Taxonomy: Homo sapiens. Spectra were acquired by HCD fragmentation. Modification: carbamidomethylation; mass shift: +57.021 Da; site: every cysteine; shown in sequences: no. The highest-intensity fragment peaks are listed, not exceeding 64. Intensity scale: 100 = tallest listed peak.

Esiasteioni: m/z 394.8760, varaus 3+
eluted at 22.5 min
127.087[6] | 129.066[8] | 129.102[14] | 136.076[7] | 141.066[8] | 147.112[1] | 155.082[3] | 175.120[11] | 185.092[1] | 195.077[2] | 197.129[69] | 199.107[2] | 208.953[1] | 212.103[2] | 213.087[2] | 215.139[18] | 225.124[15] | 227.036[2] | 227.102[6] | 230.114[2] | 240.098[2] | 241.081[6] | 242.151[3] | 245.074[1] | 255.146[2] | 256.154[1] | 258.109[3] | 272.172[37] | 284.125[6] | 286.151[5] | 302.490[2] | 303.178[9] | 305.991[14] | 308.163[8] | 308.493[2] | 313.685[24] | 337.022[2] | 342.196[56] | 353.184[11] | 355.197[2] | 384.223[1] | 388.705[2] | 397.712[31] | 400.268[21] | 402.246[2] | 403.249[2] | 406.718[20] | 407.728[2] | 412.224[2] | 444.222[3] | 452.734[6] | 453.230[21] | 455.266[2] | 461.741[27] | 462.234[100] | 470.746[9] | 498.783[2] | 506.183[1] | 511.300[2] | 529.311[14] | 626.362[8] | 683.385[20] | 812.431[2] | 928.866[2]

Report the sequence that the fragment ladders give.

A precursor at m/z 394.8760 with charge 3+ means a neutral mass of 1181.606 Da.

The y series is read from the C-terminus and starts from water plus a proton (19.018):
y1 175.120: +156.102 = R
y2 272.172: +97.052 = P
y3 400.268: +128.096 = K
y4 529.311: +129.043 = E
y5 626.362: +97.051 = P
y6 683.385: +57.023 = G
y7 812.431: +129.046 = E
Delta mass, final y ion to intact peptide (MH+): 370.18 = residues not identified by this step

Combined: <gap 370.18>EGPEKPR. These steps give only the mass of each gap.

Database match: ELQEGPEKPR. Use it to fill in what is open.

ELQ accounts for the 370.18 gap (calc. 370.185).
Peptide mass: 1181.604 Da (calculated).

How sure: 99%
Assignments: y1 (175.120) | y2 (272.172) | y3 (400.268) | y4 (529.311) | y5 (626.362) | y5++ (313.685) | y6 (683.385) | y6++ (342.196) | y7 (812.431) | y7++ (406.718) | y8++ (470.746) | y2-NH3 (255.146) | y4-H2O (511.300) | y4-H2O++ (256.154) | y7-H2O++ (397.712) | y8-H2O++ (461.741) | y8-NH3++ (462.234) | b2-H2O (225.124) | b3-H2O (353.184) | a2 (215.139) | internal GP-CO (127.087) | internal GP (155.082) | internal PE-CO (199.107) | internal PE (227.102) | internal QE-CO (230.114) | internal QE-H2O (240.098) | internal LQ (242.151) | internal QE (258.109) | internal EGP (284.125) | internal PEK (355.197)